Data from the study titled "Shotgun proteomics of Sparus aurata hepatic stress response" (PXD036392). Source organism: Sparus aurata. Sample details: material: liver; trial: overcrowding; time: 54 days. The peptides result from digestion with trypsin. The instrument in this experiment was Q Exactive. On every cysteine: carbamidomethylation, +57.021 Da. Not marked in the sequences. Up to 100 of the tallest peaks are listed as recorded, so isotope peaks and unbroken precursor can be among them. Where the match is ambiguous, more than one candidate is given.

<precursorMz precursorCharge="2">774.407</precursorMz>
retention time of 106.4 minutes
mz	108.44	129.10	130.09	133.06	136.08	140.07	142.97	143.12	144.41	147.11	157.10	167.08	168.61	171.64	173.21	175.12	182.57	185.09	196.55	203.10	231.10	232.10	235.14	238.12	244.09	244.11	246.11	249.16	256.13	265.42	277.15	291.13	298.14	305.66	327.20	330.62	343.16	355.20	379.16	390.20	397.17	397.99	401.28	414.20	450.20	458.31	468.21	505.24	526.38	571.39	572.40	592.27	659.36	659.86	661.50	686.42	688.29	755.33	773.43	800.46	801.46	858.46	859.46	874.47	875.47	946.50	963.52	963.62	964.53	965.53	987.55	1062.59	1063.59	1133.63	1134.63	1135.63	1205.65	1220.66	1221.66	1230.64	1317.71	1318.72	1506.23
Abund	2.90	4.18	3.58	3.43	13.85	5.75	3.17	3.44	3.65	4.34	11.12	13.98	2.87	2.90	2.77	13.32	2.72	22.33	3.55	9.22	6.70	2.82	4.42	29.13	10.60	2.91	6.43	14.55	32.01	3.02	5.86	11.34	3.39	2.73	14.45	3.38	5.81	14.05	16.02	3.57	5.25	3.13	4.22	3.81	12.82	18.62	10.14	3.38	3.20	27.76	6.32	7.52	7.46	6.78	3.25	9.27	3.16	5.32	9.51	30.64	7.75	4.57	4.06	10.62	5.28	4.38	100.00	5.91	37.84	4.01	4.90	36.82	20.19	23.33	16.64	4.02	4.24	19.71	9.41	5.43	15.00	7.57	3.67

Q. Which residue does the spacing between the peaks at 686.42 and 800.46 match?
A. Difference 114.04, in line with asparagine (N) (residue mass 114.04).

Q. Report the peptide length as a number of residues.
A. A total of 14 residues.

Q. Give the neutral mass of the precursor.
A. Neutral mass = 2 × (m/z − 1.00728) = 1546.799 Da.

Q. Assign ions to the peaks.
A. Imm-Y = 136.08 | internal PS-28 = 157.10 | internal PS-18 = 167.08 | y1 = 175.12 | internal PS = 185.09 | a2 = 203.10 | b2 = 231.10 | internal PSA-18 = 238.12 | internal PSA = 256.13 | internal NDI = 343.16 | internal PSAV = 355.20 | b4-18 = 397.17 | y3 = 401.28 | y4 = 458.31 | b5-18 = 468.21 | y5 = 571.39 | y5 iso1 = 572.40 | y12^2+ = 659.36 | y12^2+ iso1 = 659.86 | y6 = 686.42 | y7 = 800.46 | y7 iso1 = 801.46 | y8-17 = 946.50 | y8 = 963.52 | y8 iso1 = 964.53 | y8 iso2 = 965.53 | y9 = 1062.59 | y9 iso1 = 1063.59 | y10 = 1133.63 | y10 iso1 = 1134.63 | y10 iso2 = 1135.63 | y11 = 1220.66 | y11 iso1 = 1221.66 | y12 = 1317.71 | y12 iso1 = 1318.72

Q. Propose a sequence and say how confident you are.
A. ETPSAVYNDIGLLR (99%)

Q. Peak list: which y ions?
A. y1, y3, y4, y5, y6, y7, y8, y9, y10, y11 and y12.

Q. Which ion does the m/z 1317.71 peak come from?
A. Identity of m/z 1317.71: y12 - the last 12 residues (PSAVYNDIGLLR), charge 1+.

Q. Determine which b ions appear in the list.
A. b2.